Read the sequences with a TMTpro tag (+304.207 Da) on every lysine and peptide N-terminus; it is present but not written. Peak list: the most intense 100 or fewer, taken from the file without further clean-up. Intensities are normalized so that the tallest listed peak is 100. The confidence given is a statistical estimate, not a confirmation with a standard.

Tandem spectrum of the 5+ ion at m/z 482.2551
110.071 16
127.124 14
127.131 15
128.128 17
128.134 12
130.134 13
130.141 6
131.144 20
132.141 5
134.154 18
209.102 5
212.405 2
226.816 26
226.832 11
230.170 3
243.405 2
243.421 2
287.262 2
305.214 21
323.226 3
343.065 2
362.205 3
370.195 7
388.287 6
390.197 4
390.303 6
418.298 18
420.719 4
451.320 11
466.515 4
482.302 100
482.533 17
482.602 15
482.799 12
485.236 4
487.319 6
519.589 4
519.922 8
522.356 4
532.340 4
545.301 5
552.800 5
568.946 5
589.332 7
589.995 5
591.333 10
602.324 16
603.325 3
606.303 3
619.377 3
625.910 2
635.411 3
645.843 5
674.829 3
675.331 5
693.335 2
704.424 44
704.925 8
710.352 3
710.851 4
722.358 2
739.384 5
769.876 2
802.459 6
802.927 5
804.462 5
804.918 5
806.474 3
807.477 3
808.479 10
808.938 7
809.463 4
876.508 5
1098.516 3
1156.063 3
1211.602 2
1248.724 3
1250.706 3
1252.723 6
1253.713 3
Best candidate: LSQAFHAHLEETHGQIER (99%)
Mods: only the fixed ones; Molecular formula: C99[13C]7H164N30[15N]2O32; Theoretical neutral mass: 2406.2365 Da; Precursor error: +1.1 ppm; Share of listed intensity explained: 47%; Cleavages seen: 12 of 17; Precursor neutral mass: 2406.239 Da
What each peak is: 704.42 (b4); 305.21 (intact tag); 131.14 (reporter); 418.30 (b1); 134.15 (reporter); 128.13 (reporter); 602.32 (y5); 110.07 (imm(H)); 127.13 (reporter); 127.12 (reporter); 130.13 (reporter); 128.13 (reporter); 519.92 (y13+++ M+1); 370.20 (y6++); 130.14 (reporter); 487.32 (b2-H2O); 390.30 (a1); 132.14 (reporter); 739.38 (y6); 675.33 (y11++ M+1); 545.30 (y4); 710.85 (y12++ M+1); 519.59 (y13+++); 485.24 (y8++); 420.72 (y7++); 674.83 (y11++); 603.33 (y5 M+1); 710.35 (y12++); 606.30 (y10++); 1098.52 (y9); 1211.60 (y10); 722.36 (y6-NH3); 769.88 (y13-H2O++)

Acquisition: Digest: trypsin. Tandem mass spectra were obtained on Orbitrap Fusion Lumos.